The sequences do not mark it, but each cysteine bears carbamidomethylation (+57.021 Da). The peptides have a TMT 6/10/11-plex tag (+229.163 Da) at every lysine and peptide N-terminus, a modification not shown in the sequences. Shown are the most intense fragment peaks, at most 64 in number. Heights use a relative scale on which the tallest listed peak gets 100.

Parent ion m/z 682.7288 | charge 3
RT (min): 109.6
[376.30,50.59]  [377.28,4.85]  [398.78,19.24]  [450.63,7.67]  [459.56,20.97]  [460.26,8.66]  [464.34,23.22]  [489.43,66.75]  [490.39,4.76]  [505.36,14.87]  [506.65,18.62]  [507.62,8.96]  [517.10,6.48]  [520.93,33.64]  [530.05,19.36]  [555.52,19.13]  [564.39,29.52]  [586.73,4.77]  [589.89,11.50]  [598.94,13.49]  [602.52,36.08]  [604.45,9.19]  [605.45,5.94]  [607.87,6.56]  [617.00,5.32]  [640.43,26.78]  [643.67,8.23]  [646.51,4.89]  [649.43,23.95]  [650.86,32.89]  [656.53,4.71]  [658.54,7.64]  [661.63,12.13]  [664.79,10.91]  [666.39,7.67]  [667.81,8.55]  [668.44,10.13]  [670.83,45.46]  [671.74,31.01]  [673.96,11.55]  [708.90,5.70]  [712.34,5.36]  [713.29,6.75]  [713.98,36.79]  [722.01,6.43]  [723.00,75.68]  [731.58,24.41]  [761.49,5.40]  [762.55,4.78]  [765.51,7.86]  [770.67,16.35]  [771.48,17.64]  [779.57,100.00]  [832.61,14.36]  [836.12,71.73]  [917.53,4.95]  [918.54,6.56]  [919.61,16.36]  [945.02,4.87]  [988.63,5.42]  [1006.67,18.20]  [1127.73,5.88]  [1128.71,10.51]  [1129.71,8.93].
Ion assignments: 779.57 -> b12^2+, 723.00 -> b11^2+, 836.12 -> b13^2+, 489.43 -> y2, 376.30 -> y1, 713.98 -> b11-H2O^2+, 602.52 -> y3, 520.93 -> b7^2+, 564.39 -> b8^2+, 640.43 -> a4, 731.58 -> y4, 649.43 -> b10-H2O^2+, 464.34 -> b6^2+, 398.78 -> b5^2+, 555.52 -> b8-H2O^2+, 1006.67 -> y7, 919.61 -> y6, 770.67 -> b12-H2O^2+, 832.61 -> y5, 598.94 -> b9-H2O^2+, 668.44 -> b4, 658.54 -> b10^2+, 607.87 -> b9^2+, 1127.73 -> b8, 988.63 -> y7-H2O, 617.00 -> y9-H2O^2+, 377.28 -> y1 isotope, 490.39 -> y2 isotope
Peptide call: LTSHQMLSSTEILK, very strong
Modified residues: only the fixed ones | Calculated monoisotopic mass: 2045.1597 Da | Share of listed intensity explained: 65% | Bond coverage: 10 of 13 | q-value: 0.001 | From protein: Neurofibromin (NF1, P21359) | Position in protein: 585-598 | Taxon: Homo sapiens | Residues whose order the peaks leave open: L1-H4

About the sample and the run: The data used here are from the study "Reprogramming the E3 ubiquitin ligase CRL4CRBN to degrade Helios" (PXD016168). The sample was taken from Homo sapiens. Sample conditions: run type: fraction series; strain: Jurkat; material: cells; health: T-cell acute lymphoblastic leukemia cell line; time: 4 hours; tmt channels: vehicle (DMSO) x3, ALV1 1 µM, ALV2 1 µM; fraction: 16. Peptides were produced with trypsin as the protease. These are CID spectra acquired on Orbitrap Fusion Lumos. Expect fragment mass errors of up to 0.5 m/z.